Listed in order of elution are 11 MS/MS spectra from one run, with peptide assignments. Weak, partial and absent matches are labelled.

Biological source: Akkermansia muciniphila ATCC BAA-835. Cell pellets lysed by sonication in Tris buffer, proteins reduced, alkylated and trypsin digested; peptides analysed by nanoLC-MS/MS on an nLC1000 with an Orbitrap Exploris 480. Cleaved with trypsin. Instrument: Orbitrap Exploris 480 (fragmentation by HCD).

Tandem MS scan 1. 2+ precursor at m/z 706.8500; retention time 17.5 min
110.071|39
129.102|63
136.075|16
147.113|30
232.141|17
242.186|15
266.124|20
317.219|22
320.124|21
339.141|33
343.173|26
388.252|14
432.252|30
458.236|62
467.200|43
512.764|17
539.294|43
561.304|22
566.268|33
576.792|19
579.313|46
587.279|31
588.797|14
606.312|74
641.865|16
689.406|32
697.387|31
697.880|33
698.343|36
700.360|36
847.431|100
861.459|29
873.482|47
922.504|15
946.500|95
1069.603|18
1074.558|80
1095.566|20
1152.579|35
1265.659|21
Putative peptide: NSHQVFLEPEGR
ID confidence: confident, 99%
Explained intensity: 52% | Bonds covered: 8 of 11 | Source protein: tRNA uridine 5-carboxymethylaminomethyl modification enzyme MnmG (mnmG, B2UQB0) | Residues: 314-325
Peak annotations:
110.071|39 = H immonium
129.102|63 = ?
136.075|16 = ?
147.113|30 = ?
232.141|17 = y(2)
242.186|15 = ?
266.124|20 = int. HQ
317.219|22 = ?
320.124|21 = ?
339.141|33 = b(3)
343.173|26 = y(3)-H2O
388.252|14 = ?
432.252|30 = ?
458.236|62 = y(4)
467.200|43 = b(4)
512.764|17 = ?
539.294|43 = ?
561.304|22 = ?
566.268|33 = b(5)
576.792|19 = ?
579.313|46 = ?
587.279|31 = y(5)
588.797|14 = ?
606.312|74 = y(10)^2
641.865|16 = ?
689.406|32 = ?
697.387|31 = ?
697.880|33 = ?
698.343|36 = prec-NH3^2
700.360|36 = y(6)
847.431|100 = y(7)
861.459|29 = ?
873.482|47 = ?
922.504|15 = ?
946.500|95 = y(8)
1069.603|18 = ?
1074.558|80 = y(9)
1095.566|20 = ?
1152.579|35 = ?
1265.659|21 = ?
Further peaks fit a co-eluting peptide: EGRPVPPQYAGLK, 2+, precursor 706.39. Ions: y(1) 147.11, y(3) 317.22, b(5) 539.29, b(8) 861.46, y(8) 873.48, y(10) 1069.60, b(11) 1152.58, b(12) 1265.66

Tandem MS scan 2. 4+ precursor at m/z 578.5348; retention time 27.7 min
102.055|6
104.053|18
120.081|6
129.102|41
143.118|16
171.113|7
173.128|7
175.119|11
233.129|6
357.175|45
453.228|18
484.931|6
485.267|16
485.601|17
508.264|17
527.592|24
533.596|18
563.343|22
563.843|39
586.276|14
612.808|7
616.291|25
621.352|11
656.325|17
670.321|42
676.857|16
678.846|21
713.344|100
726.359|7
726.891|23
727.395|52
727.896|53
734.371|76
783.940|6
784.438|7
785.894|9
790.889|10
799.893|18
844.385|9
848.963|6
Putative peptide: DSPRPGERFEPAKMPYFMR
ID confidence: fairly confident, 90%
Explained intensity: 48% | Bonds covered: 7 of 18 | Source protein: ErfK/YbiS/YcfS/YnhG family protein (Amuc_0385, B2UNB2) | Residues: 144-162
Peak annotations:
102.055|6 = E immonium
104.053|18 = M immonium
120.081|6 = F immonium
129.102|41 = ?
143.118|16 = ?
171.113|7 = ?
173.128|7 = ?
175.119|11 = y(1)
233.129|6 = ?
357.175|45 = y(5)^2
453.228|18 = y(3)
484.931|6 = ?
485.267|16 = ?
485.601|17 = ?
508.264|17 = ?
527.592|24 = ?
533.596|18 = b(14)^3
563.343|22 = ?
563.843|39 = ?
586.276|14 = b(10)^2
612.808|7 = ?
616.291|25 = y(4)
621.352|11 = ?
656.325|17 = ?
670.321|42 = b(12)^2
676.857|16 = ?
678.846|21 = ?
713.344|100 = y(5)
726.359|7 = ?
726.891|23 = ?
727.395|52 = ?
727.896|53 = ?
734.371|76 = b(13)^2
783.940|6 = ?
784.438|7 = ?
785.894|9 = ?
790.889|10 = b(14)-H2O^2
799.893|18 = b(14)^2
844.385|9 = y(6)
848.963|6 = ?

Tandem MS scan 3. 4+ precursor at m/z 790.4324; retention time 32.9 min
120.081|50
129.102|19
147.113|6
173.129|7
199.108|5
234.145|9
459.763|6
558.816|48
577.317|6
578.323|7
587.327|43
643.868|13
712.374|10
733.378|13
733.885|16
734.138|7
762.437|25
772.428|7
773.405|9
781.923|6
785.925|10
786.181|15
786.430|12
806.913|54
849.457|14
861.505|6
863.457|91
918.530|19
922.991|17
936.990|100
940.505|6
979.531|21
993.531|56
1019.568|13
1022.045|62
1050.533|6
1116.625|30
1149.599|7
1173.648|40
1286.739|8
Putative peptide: ARAGLQDENRPIGSFLFLGPTGVGKTELSK
ID confidence: fairly confident, 90%
Explained intensity: 89% | Bonds covered: 14 of 29 | Source protein: Chaperone protein ClpB (clpB, B2UQD4) | Residues: 590-619
Peak annotations:
120.081|50 = F immonium
129.102|19 = y(1)-H2O
147.113|6 = y(1)
173.129|7 = ?
199.108|5 = int. PT
234.145|9 = y(2)
459.763|6 = y(9)^2
558.816|48 = y(11)^2
577.317|6 = y(5)
578.323|7 = y(12)-H2O^2
587.327|43 = y(12)^2
643.868|13 = y(13)^2
712.374|10 = b(7)
733.378|13 = b(14)^2
733.885|16 = b(14)^2 M+1
734.138|7 = ?
762.437|25 = y(7)
772.428|7 = ?
773.405|9 = ?
781.923|6 = ?
785.925|10 = prec-H2O^4
786.181|15 = prec-H2O^4 M+1
786.430|12 = prec-H2O^4 M+2
806.913|54 = b(15)^2
849.457|14 = ?
861.505|6 = y(8)
863.457|91 = b(16)^2
918.530|19 = y(9)
922.991|17 = ?
936.990|100 = b(17)^2
940.505|6 = ?
979.531|21 = ?
993.531|56 = b(18)^2
1019.568|13 = y(10)
1022.045|62 = b(19)^2
1050.533|6 = ?
1116.625|30 = y(11)
1149.599|7 = b(22)^2
1173.648|40 = y(12)
1286.739|8 = y(13)

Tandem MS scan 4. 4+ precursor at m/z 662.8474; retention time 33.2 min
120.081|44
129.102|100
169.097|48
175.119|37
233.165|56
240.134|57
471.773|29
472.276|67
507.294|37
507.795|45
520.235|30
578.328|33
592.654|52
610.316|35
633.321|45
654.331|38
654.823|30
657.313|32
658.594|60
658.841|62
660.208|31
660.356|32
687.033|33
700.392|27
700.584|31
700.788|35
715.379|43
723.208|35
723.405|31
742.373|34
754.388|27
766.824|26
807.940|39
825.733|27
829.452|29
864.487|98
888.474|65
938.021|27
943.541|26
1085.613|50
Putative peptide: (pyro)-QHLLDLRDRALDNMSGVARDTLR
ID confidence: tentative, 60%
Peak annotations:
120.081|44 = ?
129.102|100 = ?
169.097|48 = ?
175.119|37 = y(1)
233.165|56 = ?
240.134|57 = ?
471.773|29 = ?
472.276|67 = ?
507.294|37 = ?
507.795|45 = ?
520.235|30 = ?
578.328|33 = ?
592.654|52 = ?
610.316|35 = y(11)^2
633.321|45 = ?
654.331|38 = ?
654.823|30 = ?
657.313|32 = ?
658.594|60 = prec-NH3^4
658.841|62 = prec-NH3^4 M+1
660.208|31 = ?
660.356|32 = ?
687.033|33 = y(18)^3
700.392|27 = ?
700.584|31 = ?
700.788|35 = ?
715.379|43 = b(12)^2
723.208|35 = ?
723.405|31 = ?
742.373|34 = ?
754.388|27 = ?
766.824|26 = ?
807.940|39 = ?
825.733|27 = ?
829.452|29 = ?
864.487|98 = ?
888.474|65 = ?
938.021|27 = ?
943.541|26 = ?
1085.613|50 = ?

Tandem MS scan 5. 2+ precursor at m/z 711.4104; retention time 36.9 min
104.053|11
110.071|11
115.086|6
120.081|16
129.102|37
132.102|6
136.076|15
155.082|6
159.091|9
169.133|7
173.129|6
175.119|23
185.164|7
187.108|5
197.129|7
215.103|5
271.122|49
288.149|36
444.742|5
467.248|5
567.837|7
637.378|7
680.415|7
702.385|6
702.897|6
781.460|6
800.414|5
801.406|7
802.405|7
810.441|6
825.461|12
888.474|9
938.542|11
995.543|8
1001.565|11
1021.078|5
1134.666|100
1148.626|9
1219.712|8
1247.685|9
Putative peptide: MRPVIYQLFVR
ID confidence: confident, 99%
Explained intensity: 69% | Bonds covered: 7 of 10
Peak annotations:
104.053|11 = M immonium
110.071|11 = ?
115.086|6 = ?
120.081|16 = F immonium
129.102|37 = ?
132.102|6 = ?
136.076|15 = Y immonium
155.082|6 = ?
159.091|9 = ?
169.133|7 = int. PV-CO
173.129|6 = ?
175.119|23 = y(1)
185.164|7 = ?
187.108|5 = ?
197.129|7 = int. PV
215.103|5 = ?
271.122|49 = b(2)-NH3
288.149|36 = b(2)
444.742|5 = b(7)^2
467.248|5 = b(4)-NH3
567.837|7 = y(9)^2
637.378|7 = y(10)-NH3^2
680.415|7 = ?
702.385|6 = ?
702.897|6 = prec-NH3^2
781.460|6 = ?
800.414|5 = ?
801.406|7 = ?
802.405|7 = ?
810.441|6 = ?
825.461|12 = y(6)
888.474|9 = b(7)
938.542|11 = y(7)
995.543|8 = ?
1001.565|11 = b(8)
1021.078|5 = ?
1134.666|100 = y(9)
1148.626|9 = b(9)
1219.712|8 = ?
1247.685|9 = b(10)

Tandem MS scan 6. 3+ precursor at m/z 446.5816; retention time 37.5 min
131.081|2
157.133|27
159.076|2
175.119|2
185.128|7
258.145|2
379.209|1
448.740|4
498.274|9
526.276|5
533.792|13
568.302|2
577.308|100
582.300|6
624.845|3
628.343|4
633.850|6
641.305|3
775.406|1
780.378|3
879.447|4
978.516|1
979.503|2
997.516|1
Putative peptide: ALSAVVRDFFGR
ID confidence: confident, 99%
Explained intensity: 93% | Bonds covered: 9 of 11 | Source protein: DNA-directed RNA polymerase subunit beta (rpoB, B2UQY2) | Residues: 431-442
Peak annotations:
131.081|2 = int. SA-CO
157.133|27 = a(2)
159.076|2 = int. SA
175.119|2 = y(1)
185.128|7 = b(2)
258.145|2 = int. SAV
379.209|1 = y(3)
448.740|4 = y(7)^2
498.274|9 = y(8)^2
526.276|5 = y(4)
533.792|13 = y(9)^2
568.302|2 = y(10)-H2O^2
577.308|100 = y(10)^2
582.300|6 = ?
624.845|3 = y(11)-H2O^2
628.343|4 = ?
633.850|6 = y(11)^2
641.305|3 = y(5)
775.406|1 = ?
780.378|3 = y(6)-NH3
879.447|4 = y(7)-NH3
978.516|1 = y(8)-NH3
979.503|2 = ?
997.516|1 = ?

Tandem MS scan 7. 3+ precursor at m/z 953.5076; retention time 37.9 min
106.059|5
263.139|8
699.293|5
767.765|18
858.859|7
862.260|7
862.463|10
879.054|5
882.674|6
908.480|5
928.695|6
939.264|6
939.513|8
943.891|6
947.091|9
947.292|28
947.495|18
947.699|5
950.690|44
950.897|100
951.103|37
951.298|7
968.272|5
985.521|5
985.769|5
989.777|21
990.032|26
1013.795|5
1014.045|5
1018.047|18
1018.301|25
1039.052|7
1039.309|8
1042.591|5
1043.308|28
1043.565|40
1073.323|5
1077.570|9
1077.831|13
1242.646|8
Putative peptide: VYLPSGKDAEGNMSVLGILNLDKEPAK
ID confidence: tentative, 60%
Peak annotations:
106.059|5 = ?
263.139|8 = b(2)
699.293|5 = ?
767.765|18 = ?
858.859|7 = ?
862.260|7 = ?
862.463|10 = y(16)-H2O^2
879.054|5 = ?
882.674|6 = ?
908.480|5 = ?
928.695|6 = ?
939.264|6 = ?
939.513|8 = ?
943.891|6 = ?
947.091|9 = ?
947.292|28 = ?
947.495|18 = prec-H2O^3
947.699|5 = ?
950.690|44 = ?
950.897|100 = ?
951.103|37 = ?
951.298|7 = ?
968.272|5 = ?
985.521|5 = ?
985.769|5 = ?
989.777|21 = ?
990.032|26 = ?
1013.795|5 = ?
1014.045|5 = ?
1018.047|18 = ?
1018.301|25 = ?
1039.052|7 = ?
1039.309|8 = ?
1042.591|5 = ?
1043.308|28 = ?
1043.565|40 = ?
1073.323|5 = ?
1077.570|9 = b(21)-H2O^2
1077.831|13 = ?
1242.646|8 = ?

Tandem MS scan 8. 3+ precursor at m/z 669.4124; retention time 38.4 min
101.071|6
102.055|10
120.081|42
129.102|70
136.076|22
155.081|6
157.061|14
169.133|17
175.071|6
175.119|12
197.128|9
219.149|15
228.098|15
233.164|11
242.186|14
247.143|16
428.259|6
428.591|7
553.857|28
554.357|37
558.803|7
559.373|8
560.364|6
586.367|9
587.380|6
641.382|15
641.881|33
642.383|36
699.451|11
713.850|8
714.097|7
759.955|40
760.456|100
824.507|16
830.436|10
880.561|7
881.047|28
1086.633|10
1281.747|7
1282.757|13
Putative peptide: FVLKPLSDIRPELILPR
ID confidence: fairly confident, 90%
Explained intensity: 27% | Bonds covered: 4 of 16 | Source protein: 2-amino-4-hydroxy-6-hydroxymethyldihydropteridine pyrophosphokinase (Amuc_0256, B2UMF0) | Residues: 127-143
Peak annotations:
101.071|6 = ?
102.055|10 = E immonium
120.081|42 = F immonium
129.102|70 = ?
136.076|22 = ?
155.081|6 = ?
157.061|14 = ?
169.133|17 = ?
175.071|6 = ?
175.119|12 = y(1)
197.128|9 = ?
219.149|15 = a(2)
228.098|15 = ?
233.164|11 = ?
242.186|14 = ?
247.143|16 = b(2)
428.259|6 = ?
428.591|7 = ?
553.857|28 = y(9)^2
554.357|37 = y(9)^2 M+1
558.803|7 = ?
559.373|8 = ?
560.364|6 = ?
586.367|9 = ?
587.380|6 = ?
641.382|15 = ?
641.881|33 = ?
642.383|36 = ?
699.451|11 = ?
713.850|8 = ?
714.097|7 = ?
759.955|40 = y(13)^2
760.456|100 = ?
824.507|16 = ?
830.436|10 = ?
880.561|7 = ?
881.047|28 = ?
1086.633|10 = ?
1281.747|7 = ?
1282.757|13 = ?

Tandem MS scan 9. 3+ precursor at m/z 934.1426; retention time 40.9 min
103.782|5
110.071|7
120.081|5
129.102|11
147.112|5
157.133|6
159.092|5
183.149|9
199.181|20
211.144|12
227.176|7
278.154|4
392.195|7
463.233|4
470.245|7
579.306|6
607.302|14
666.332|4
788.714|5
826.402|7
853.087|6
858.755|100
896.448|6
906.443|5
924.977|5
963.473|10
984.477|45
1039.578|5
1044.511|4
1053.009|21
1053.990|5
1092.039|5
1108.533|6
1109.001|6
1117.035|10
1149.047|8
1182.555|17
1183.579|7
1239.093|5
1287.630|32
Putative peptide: LLPLMQHPALDRGDFYGLNWANMK
ID confidence: fairly confident, 90%
Explained intensity: 78% | Bonds covered: 11 of 23 | Source protein: Alpha amylase catalytic region (Amuc_1637, B2UM13) | Residues: 444-467
Peak annotations:
103.782|5 = ?
110.071|7 = H immonium
120.081|5 = F immonium
129.102|11 = y(1)-H2O
147.112|5 = y(1)
157.133|6 = ?
159.092|5 = W immonium
183.149|9 = int. LP-CO
199.181|20 = a(2)
211.144|12 = int. LP
227.176|7 = b(2)
278.154|4 = y(2)
392.195|7 = y(3)
463.233|4 = y(4)
470.245|7 = int. PLMQ
579.306|6 = ?
607.302|14 = int. PLMQH
666.332|4 = ?
788.714|5 = ?
826.402|7 = y(21)^3
853.087|6 = ?
858.755|100 = y(22)^3
896.448|6 = y(23)^3
906.443|5 = ?
924.977|5 = ?
963.473|10 = ?
984.477|45 = y(17)^2
1039.578|5 = ?
1044.511|4 = ?
1053.009|21 = y(18)^2
1053.990|5 = ?
1092.039|5 = ?
1108.533|6 = ?
1109.001|6 = ?
1117.035|10 = y(19)^2
1149.047|8 = ?
1182.555|17 = y(20)^2
1183.579|7 = ?
1239.093|5 = y(21)^2
1287.630|32 = y(22)^2

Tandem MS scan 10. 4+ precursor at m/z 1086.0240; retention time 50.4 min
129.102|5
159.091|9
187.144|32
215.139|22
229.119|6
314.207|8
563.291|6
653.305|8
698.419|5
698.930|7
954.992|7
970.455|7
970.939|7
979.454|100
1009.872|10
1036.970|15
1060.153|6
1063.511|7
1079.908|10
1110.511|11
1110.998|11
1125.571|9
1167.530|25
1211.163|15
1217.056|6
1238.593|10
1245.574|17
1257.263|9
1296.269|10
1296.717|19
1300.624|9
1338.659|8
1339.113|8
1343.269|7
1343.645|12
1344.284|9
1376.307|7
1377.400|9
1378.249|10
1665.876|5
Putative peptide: TIVEEGPDAIRELLEWGVNFDPGNQGEDYELAREGGHTK
ID confidence: fairly confident, 90%
Explained intensity: 66% | Bonds covered: 12 of 38 | Source protein: L-aspartate oxidase (Amuc_1079, B2UR20) | Residues: 80-118
Peak annotations:
129.102|5 = y(1)-H2O
159.091|9 = W immonium
187.144|32 = a(2)
215.139|22 = b(2)
229.119|6 = int. VE
314.207|8 = b(3)
563.291|6 = ?
653.305|8 = y(18)^3
698.419|5 = ?
698.930|7 = ?
954.992|7 = b(17)^2
970.455|7 = y(18)-H2O^2
970.939|7 = y(18)-NH3^2
979.454|100 = y(18)^2
1009.872|10 = ?
1036.970|15 = y(19)^2
1060.153|6 = ?
1063.511|7 = ?
1079.908|10 = ?
1110.511|11 = y(20)^2
1110.998|11 = ?
1125.571|9 = ?
1167.530|25 = y(21)^2
1211.163|15 = ?
1217.056|6 = y(22)^2
1238.593|10 = b(33)^3
1245.574|17 = y(23)^2
1257.263|9 = y(34)^3
1296.269|10 = ?
1296.717|19 = ?
1300.624|9 = b(35)^3
1338.659|8 = ?
1339.113|8 = ?
1343.269|7 = y(36)^3
1343.645|12 = ?
1344.284|9 = ?
1376.307|7 = y(37)^3
1377.400|9 = ?
1378.249|10 = ?
1665.876|5 = b(15)

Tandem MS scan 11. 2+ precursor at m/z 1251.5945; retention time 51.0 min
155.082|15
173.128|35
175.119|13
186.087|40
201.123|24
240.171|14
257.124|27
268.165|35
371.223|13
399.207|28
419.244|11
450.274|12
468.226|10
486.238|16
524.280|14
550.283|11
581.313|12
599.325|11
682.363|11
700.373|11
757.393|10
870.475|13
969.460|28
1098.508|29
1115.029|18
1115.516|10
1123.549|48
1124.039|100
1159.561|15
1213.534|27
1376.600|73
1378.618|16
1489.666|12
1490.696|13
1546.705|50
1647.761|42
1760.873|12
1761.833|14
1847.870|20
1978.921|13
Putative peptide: NAAPGIMSLTGIYDEGSFQMLMR
ID confidence: confident, 99%
Explained intensity: 63% | Bonds covered: 13 of 22 | Source protein: Type II and III secretion system protein (Amuc_1098, B2UR39) | Residues: 626-648
Peak annotations:
155.082|15 = int. PG
173.128|35 = int. SL-CO
175.119|13 = y(1)
186.087|40 = b(2)
201.123|24 = int. SL
240.171|14 = ?
257.124|27 = b(3)
268.165|35 = int. PGI
371.223|13 = ?
399.207|28 = int. PGIM
419.244|11 = y(3)
450.274|12 = ?
468.226|10 = ?
486.238|16 = int. PGIMS
524.280|14 = b(6)
550.283|11 = y(4)
581.313|12 = ?
599.325|11 = int. PGIMSL
682.363|11 = ?
700.373|11 = ?
757.393|10 = ?
870.475|13 = ?
969.460|28 = y(8)
1098.508|29 = y(9)
1115.029|18 = y(20)-NH3^2
1115.516|10 = ?
1123.549|48 = ?
1124.039|100 = ?
1159.561|15 = ?
1213.534|27 = y(10)
1376.600|73 = y(11)
1378.618|16 = ?
1489.666|12 = ?
1490.696|13 = ?
1546.705|50 = y(13)
1647.761|42 = y(14)
1760.873|12 = ?
1761.833|14 = ?
1847.870|20 = y(16)
1978.921|13 = y(17)